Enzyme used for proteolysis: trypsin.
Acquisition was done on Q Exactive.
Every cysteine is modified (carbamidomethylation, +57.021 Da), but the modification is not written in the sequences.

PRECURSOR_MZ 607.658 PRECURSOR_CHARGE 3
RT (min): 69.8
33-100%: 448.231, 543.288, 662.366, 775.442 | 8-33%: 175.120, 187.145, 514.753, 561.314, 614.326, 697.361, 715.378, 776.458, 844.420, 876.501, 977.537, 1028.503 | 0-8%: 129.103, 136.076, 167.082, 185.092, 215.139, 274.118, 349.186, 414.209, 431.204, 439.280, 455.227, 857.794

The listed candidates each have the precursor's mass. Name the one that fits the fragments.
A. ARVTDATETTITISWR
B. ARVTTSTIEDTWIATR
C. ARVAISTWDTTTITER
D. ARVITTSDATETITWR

Choice A, ARVTDATETTITISWR.

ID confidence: near certain
Peak labels: 175.12 = y1; 187.15 = internal TI-CO; 215.14 = internal TI; 274.12 = internal SW; 349.19 = b7-H2O^2+; 431.20 = y3-NH3; 448.23 = y3; 514.75 = b10-H2O^2+; 543.29 = b5; 561.31 = y4; 614.33 = b6; 662.37 = y5; 697.36 = y12^2+; 715.38 = b7; 775.44 = y6; 844.42 = b8; 876.50 = y7; 977.54 = y8; 1028.50 = b10-H2O